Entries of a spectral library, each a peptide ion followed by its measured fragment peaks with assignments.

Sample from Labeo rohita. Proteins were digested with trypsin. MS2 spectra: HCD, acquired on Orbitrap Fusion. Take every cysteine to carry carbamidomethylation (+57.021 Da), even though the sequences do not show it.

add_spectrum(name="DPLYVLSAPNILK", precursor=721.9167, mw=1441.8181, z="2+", mz=np.array([120.080, 136.075, 147.111, 173.460, 173.479, 183.148, 185.091, 186.085, 201.122, 211.143, 212.101, 213.085, 219.148, 235.143, 244.164, 255.107, 260.196, 298.175, 301.185, 308.158, 325.185, 326.169, 330.127, 374.206, 461.236, 465.243, 473.275, 489.231, 584.372, 588.298, 655.408, 742.439, 838.414, 855.521, 951.498, 954.589, 1117.651, 1197.567, 1198.597, 1230.716]), h=np.array([17, 13, 12, 22, 47, 14, 26, 8, 11, 12, 10, 41, 16, 10, 25, 9, 10, 8, 13, 13, 18, 100, 9, 8, 15, 8, 9, 48, 54, 27, 16, 56, 12, 82, 12, 85, 59, 17, 10, 8]), label=["", "immonium Y", "y1", "", "", "int PL-CO", "a2", "", "int LS", "int PL", "int PN", "b2", "", "", "", "", "y2", "a3", "", "b3-H2O", "int PNI", "b3", "", "int PLY", "a4", "", "int PLYV", "b4", "y5", "b5", "y6", "y7", "", "y8", "", "y9", "y10", "", "", ""])
Chance of being right: 99%